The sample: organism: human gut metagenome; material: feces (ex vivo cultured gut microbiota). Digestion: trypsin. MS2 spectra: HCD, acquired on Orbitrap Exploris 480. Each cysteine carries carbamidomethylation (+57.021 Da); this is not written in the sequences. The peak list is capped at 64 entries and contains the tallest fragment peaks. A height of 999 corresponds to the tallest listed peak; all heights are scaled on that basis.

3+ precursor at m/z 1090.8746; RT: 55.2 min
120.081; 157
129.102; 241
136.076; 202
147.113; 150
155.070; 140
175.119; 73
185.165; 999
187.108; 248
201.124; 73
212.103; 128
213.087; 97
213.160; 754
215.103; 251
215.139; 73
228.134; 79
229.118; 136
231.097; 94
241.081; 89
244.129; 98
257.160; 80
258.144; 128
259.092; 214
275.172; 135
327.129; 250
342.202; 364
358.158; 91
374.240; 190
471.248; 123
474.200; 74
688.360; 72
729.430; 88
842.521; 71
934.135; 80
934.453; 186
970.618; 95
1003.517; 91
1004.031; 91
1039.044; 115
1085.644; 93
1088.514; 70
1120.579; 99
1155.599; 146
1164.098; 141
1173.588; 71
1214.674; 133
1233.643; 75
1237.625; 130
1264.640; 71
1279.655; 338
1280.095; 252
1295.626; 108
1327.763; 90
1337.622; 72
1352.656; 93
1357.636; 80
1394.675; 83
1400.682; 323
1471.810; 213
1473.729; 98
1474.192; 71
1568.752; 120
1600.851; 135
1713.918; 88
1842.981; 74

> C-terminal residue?
Lysine (K).

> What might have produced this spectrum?
LVEEPNDFSYAYELEGSIEDKLNQIVQK
Match confidence: very strong, 99%

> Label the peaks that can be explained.
120.081: imm. F
129.102: y1-H2O
136.076: imm. Y
147.113: y1
185.165: a2
201.124: internal SI
212.103: internal PN
213.160: b2
228.134: internal LN
229.118: internal VE
231.097: internal EE-CO
241.081: internal EE-H2O
244.129: internal DK
257.160: y2-H2O
258.144: y2-NH3
259.092: internal EE
275.172: y2
327.129: internal PND
342.202: b3
358.158: internal VEE
374.240: y3
471.248: b4
474.200: internal PNDF
729.430: y6
842.521: y7
970.618: y8
1003.517: y17^2
1039.044: y18^2
1085.644: y9
1120.579: y19^2
1164.098: y20^2
1214.674: y10
1237.625: y21^2
1327.763: y11
1400.682: y24^2
1471.810: y13
1600.851: y14
1713.918: y15
1842.981: y16